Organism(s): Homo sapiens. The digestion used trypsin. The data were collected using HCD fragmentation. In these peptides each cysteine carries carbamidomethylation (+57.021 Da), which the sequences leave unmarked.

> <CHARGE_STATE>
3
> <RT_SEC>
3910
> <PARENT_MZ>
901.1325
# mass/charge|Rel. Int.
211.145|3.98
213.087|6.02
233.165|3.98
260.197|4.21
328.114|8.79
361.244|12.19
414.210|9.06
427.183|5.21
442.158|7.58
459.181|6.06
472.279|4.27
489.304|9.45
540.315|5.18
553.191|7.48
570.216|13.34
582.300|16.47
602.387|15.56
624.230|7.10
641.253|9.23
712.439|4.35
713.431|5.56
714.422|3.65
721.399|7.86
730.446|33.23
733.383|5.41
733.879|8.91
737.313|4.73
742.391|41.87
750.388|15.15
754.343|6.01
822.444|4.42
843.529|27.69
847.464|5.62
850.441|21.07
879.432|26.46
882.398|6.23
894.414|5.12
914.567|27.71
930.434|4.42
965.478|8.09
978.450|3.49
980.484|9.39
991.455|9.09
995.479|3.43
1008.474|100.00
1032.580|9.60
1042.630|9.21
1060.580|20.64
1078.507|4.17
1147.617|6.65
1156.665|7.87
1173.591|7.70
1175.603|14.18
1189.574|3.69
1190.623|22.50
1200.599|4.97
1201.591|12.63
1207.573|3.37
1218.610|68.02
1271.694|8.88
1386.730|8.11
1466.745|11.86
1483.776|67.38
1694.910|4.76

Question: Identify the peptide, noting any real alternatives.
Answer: [+43.0058]-DVRPAPAEEPLPDDNQAIQLQTLK
Confidence: very strong

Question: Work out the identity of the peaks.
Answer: 211.145 is int. PL; 213.087 is int. PD; 260.197 is y2; 328.114 is int. PDD; 361.244 is y3; 414.210 is b3; 427.183 is int. PAEE; 442.158 is int. PDDN; 472.279 is y4-NH3; 489.304 is y4; 570.216 is int. PDDNQ; 582.300 is b5; 602.387 is y5; 641.253 is int. PDDNQA; 712.439 is y6-H2O; 730.446 is y6; 733.383 is y13-H2O^2+; 733.879 is y13-NH3^2+; 742.391 is y13^2+; 750.388 is b7; 843.529 is y7; 847.464 is y15^2+; 879.432 is b8; 894.414 is b16^2+; 914.567 is y8; 980.484 is a9; 991.455 is b9-NH3; 1008.474 is b9; 1042.630 is y9; 1156.665 is y10; 1190.623 is a11; 1200.599 is b11-H2O; 1201.591 is b11-NH3; 1218.610 is b11; 1271.694 is y11; 1386.730 is y12; 1466.745 is y13-NH3; 1483.776 is y13

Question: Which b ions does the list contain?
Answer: b3, b5, b7, b8, b9, b11 and b16.

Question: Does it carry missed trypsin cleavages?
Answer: It has none.